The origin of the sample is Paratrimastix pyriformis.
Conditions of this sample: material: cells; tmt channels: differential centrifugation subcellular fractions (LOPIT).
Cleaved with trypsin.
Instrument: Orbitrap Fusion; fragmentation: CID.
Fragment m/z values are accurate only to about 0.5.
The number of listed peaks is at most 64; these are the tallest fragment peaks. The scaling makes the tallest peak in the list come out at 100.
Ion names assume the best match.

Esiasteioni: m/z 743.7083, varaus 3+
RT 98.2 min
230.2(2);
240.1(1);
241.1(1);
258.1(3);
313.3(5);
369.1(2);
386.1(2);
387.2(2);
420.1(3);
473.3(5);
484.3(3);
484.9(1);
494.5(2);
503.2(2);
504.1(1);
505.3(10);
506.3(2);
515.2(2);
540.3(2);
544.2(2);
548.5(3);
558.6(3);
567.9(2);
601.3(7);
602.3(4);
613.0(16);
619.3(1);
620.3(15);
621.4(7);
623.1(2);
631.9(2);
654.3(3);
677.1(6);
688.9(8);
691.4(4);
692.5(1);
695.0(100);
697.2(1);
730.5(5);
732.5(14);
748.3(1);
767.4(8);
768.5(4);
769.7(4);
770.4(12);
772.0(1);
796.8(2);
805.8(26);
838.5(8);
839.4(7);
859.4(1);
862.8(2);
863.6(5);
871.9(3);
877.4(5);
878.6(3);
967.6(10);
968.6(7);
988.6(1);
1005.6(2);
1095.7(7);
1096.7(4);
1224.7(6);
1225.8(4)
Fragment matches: y2 +K[TMT6plex]Q[Deamidated] = 505.3 | y3 +D = 620.3 | y4 +A = 691.4 | y6 +EG = 877.4 | y7 +Q = 1005.6 | y7^2 = 503.2 | y8^2 +E = 567.9 | y9^2 +Q = 631.9 | b2 +[TMT6plex]-YF = 540.3 | b3 +N = 654.3 | b4 +I = 767.4 | b5 +A = 838.5 | b6 +E = 967.6 | b7^2 +Q = 548.5 | b8 +E = 1224.7 | b8^2 = 613.0 | b12^2 = 805.8 | b14^3 +DK[TMT6plex] = 695.0 | y5-H2O = 730.5 | y2+i = 506.3 | y3+i = 621.4 | y4+i = 692.5 | b4+i = 768.5 | y6+i = 878.6 | b6+i = 968.6 | b8+i = 1225.8
Ranked matches:
1. [TMT6plex]-YFNIAEQEQEGADK[TMT6plex]Q[Deamidated] | 98%
Modified residues: a TMT 6/10/11-plex tag on the N-terminus, a TMT 6/10/11-plex tag on K14 and deamidation on Q15
Calculated monoisotopic mass: 2228.1003 Da
Mass error: +1.2 ppm
Matched intensity: 65%
Bonds covered: 12 of 14
Protein's organism: Paratrimastix pyriformis
Measured neutral mass: 2228.103 Da